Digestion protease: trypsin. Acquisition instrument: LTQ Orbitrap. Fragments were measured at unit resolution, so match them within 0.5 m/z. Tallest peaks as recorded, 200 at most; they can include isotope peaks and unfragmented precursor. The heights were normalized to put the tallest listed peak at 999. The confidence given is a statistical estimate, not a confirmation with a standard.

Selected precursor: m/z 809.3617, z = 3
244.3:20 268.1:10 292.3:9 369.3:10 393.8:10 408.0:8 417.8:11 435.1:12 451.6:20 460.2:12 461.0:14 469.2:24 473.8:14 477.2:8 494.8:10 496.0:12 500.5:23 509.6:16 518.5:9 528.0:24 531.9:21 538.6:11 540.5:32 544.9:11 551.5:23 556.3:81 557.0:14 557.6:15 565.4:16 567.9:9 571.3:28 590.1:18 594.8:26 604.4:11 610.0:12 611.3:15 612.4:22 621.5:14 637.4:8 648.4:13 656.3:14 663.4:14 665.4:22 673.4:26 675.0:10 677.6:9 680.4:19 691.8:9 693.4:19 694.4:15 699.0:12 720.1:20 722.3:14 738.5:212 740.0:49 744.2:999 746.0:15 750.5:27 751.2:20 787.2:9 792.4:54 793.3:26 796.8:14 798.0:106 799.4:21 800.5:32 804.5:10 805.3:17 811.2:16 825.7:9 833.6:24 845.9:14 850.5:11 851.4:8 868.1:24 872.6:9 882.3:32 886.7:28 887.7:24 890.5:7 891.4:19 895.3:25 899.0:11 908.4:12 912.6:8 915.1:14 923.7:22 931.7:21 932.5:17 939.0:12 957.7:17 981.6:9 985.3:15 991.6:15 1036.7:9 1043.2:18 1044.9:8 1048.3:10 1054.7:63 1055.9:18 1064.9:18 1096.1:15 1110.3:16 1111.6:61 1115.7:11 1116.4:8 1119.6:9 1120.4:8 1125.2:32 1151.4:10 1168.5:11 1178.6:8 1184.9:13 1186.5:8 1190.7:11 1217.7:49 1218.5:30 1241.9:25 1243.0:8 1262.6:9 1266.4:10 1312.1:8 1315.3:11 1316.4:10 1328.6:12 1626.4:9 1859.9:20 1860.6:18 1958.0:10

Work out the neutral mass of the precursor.
2425.063 Da, i.e. (m/z − 1.00728) × 3.

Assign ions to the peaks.
469.2 is y4, 540.5 is y5, 799.4 is y8, 886.7 is y9, 1054.7 is y11, 528.0 is y11^2, 1111.6 is y12, 833.6 is y18^2, 868.1 is y19-H3PO4^2, 744.2 is b7-NH3, 792.4 is b8-H3PO4, 1217.7 is b13-H3PO4, 895.3 is b20-H3PO4^2, 1859.9 is b21-H3PO4, 556.3 is y12^2 or y18^3, 793.3 is b8-H3PO4 iso1

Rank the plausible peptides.
ARAS[Phospho]AGS[Phospho]EGPAAEGPASTSAAPKPK (99%)

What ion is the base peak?
Peak m/z 744.2 -> b7-NH3: the first 7 residues (ARASAGS), charge 1+ after loss of ammonia.